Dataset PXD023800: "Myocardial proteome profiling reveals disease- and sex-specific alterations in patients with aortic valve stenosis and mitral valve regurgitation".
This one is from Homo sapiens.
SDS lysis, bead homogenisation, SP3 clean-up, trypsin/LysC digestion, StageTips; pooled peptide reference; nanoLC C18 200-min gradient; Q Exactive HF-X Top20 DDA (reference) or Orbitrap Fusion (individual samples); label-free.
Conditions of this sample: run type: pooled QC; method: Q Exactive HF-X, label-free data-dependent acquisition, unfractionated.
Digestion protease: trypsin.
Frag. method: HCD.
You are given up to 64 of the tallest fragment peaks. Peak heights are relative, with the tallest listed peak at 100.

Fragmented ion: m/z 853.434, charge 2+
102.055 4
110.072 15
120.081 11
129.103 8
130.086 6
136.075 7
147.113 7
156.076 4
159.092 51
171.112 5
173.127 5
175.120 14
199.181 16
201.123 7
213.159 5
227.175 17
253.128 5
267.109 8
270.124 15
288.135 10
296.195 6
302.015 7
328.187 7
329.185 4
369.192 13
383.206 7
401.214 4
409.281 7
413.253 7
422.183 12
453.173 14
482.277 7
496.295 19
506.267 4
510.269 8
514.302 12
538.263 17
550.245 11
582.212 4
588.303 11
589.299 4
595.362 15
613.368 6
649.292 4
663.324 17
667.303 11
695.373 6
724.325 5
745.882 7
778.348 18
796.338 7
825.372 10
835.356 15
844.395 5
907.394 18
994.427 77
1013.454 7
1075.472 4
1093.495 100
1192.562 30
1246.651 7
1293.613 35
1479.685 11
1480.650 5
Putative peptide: LLWTVVSEDIQSC[+57.0215]R
Conf.: confident, 99%
Modified residues: carbamidomethylation on C13; Elemental formula: C74H120N20O24S; Calculated mass: 1704.8505 Da; Explained intensity: 64%; Protein: Titin (TTN, Q8WZ42); Residues the ladder does not order: S12-C13
Annotated peaks:
102.055 4 immonium E
110.072 15 ?
120.081 11 ?
129.103 8 ?
130.086 6 ?
136.075 7 ?
147.113 7 ?
156.076 4 ?
159.092 51 immonium W
171.112 5 ?
173.127 5 internal TV-28
175.120 14 y1
199.181 16 a2
201.123 7 internal TV
213.159 5 ?
227.175 17 b2
253.128 5 ?
267.109 8 ?
270.124 15 internal WT-18
288.135 10 internal WT
296.195 6 ?
302.015 7 ?
328.187 7 ?
329.185 4 ?
369.192 13 ?
383.206 7 ?
401.214 4 ?
409.281 7 ?
413.253 7 b3
422.183 12 y3
453.173 14 ?
482.277 7 ?
496.295 19 b4-18
506.267 4 ?
510.269 8 ?
514.302 12 b4
538.263 17 ?
550.245 11 y4
582.212 4 ?
588.303 11 ?
589.299 4 ?
595.362 15 b5-18
613.368 6 b5
649.292 4 ?
663.324 17 y5
667.303 11 ?
695.373 6 ?
724.325 5 ?
745.882 7 ?
778.348 18 y6
796.338 7 ?
825.372 10 ?
835.356 15 ?
844.395 5 ?
907.394 18 y7
994.427 77 y8
1013.454 7 ?
1075.472 4 y9-18
1093.495 100 y9
1192.562 30 y10
1246.651 7 ?
1293.613 35 y11
1479.685 11 y12
1480.650 5 ?